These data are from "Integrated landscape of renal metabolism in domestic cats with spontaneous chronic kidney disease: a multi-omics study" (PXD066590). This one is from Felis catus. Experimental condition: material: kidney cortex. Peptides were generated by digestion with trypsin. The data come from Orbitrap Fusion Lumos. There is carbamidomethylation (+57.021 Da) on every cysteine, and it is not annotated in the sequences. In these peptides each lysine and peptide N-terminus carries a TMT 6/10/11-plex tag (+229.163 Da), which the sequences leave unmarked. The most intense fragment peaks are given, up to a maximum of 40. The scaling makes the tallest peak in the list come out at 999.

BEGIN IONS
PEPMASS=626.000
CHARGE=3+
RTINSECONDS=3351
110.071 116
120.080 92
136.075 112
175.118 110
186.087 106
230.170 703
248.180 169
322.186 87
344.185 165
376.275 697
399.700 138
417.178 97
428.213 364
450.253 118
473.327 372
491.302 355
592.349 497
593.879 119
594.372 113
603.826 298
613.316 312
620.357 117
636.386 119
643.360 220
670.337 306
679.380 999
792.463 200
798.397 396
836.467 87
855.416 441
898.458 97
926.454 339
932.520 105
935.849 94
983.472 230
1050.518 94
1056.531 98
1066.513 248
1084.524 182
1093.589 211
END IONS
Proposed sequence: YGYGQGAGTLSTDK 0.99
Modifications: only the fixed ones; Calculated monoisotopic mass: 1874.9780 Da; Explained intensity: 70%; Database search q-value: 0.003; Measured neutral mass: 1874.978 Da; Peptide ends: one end was not made by the enzyme; Order not fixed by the main ion series: Y1-G2
Ion assignments: imm. Y 136.075, int. GQ 186.087, tag ion 230.170, y1 376.275, b2 450.253, y2 491.302, y3 592.349, y10 2+ 603.826, b3 613.316, b4 670.337, y4 679.380, y5 792.463, b5 798.397, b6 855.416, a7 898.458, b7 926.454, y7-H2O 932.520, b8 983.472, a9 1056.531, b9-H2O 1066.513, b9 1084.524